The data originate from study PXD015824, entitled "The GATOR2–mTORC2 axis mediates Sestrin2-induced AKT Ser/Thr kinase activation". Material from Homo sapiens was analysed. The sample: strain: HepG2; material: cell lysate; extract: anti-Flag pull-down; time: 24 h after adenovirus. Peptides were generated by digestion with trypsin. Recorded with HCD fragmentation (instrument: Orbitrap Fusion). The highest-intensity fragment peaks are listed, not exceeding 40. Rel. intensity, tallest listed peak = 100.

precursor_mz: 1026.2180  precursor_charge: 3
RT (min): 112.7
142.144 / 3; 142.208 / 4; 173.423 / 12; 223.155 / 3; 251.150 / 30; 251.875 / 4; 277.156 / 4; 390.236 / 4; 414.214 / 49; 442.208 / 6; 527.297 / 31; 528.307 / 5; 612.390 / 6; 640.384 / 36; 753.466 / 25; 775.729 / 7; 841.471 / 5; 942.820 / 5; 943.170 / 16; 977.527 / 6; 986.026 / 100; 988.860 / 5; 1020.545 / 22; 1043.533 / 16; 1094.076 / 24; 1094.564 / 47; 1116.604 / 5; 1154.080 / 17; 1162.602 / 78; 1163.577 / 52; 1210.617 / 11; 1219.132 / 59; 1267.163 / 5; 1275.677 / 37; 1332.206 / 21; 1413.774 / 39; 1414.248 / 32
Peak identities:
m/z 1116.604: y10
m/z 986.026: y18²⁺
m/z 1043.533: y19²⁺ +D
m/z 1094.076: y20²⁺ +T
m/z 1162.602: y21²⁺ +H
m/z 1219.132: y22²⁺ +L
m/z 1275.677: y23²⁺ +L
m/z 1332.206: y24²⁺ +L
m/z 1413.774: y25²⁺ +Y
m/z 251.150: b2 +LH
m/z 414.214: b3 +Y
m/z 527.297: b4 +L
m/z 640.384: b5 +L
m/z 753.466: b6 +L
m/z 977.527: y18-NH3²⁺
m/z 1154.080: y21-NH3²⁺
m/z 1210.617: y22-NH3²⁺
m/z 1267.163: y23-NH3²⁺
m/z 223.155: a2
m/z 612.390: a5
m/z 1020.545: precursor-NH3³⁺
m/z 277.156: int(YL)
Putative peptide: LHYLLLHTDGPLASSWRHYIAIMAAAR
Assignment confidence: 90%
Molecular formula: C142H218N40O35S | Calculated mass: 3075.6229 Da | Mass error: +3.0 ppm | Matched intensity: 75% | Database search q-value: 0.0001 | Protein: Sestrin-2 (SESN2, P58004) | Protein positions: 96-122 | Neutral mass: 3075.632 Da